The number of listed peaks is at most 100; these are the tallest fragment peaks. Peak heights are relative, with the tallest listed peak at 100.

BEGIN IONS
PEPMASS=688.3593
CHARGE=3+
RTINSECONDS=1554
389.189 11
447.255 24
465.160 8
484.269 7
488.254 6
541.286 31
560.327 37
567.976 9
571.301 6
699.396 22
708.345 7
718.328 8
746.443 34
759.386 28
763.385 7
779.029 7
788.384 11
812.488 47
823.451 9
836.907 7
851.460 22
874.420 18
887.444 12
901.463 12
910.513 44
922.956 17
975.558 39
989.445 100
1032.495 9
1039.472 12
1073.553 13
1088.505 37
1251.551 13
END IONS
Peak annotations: 484.269 [y4], 541.286 [y5 +G], 759.386 [y7 +AF], 874.420 [y8 +D], 989.445 [y9 +N(+0.98)], 1088.505 [y10 +V], 1251.551 [y11 +Y], 699.396 [b7], 812.488 [b8 +L], 975.558 [b9 +Y]
Interpretation: KLASLADLYVN(+0.98)DAFGTAHR - 0.90
Mods: deamidation on N11 | Molecular formula: C92H143N25O29 | Calculated monoisotopic mass: 2062.0484 Da | Mass error: +3.7 ppm | Backbone bonds with an ion: 8 of 18 | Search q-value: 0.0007 | Stretches of unproven order: K1-D7, A13-F14, T16-R19

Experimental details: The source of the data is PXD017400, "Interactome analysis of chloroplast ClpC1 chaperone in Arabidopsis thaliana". The sample material stems from Arabidopsis thaliana. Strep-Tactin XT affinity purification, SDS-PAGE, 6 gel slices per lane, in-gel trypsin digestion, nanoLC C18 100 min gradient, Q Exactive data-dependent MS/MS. The sample: material: rosette leaf, StrepTactin affinity eluate. Proteolytic enzyme: trypsin. The mass spectrometer used for acquisition was Q Exactive.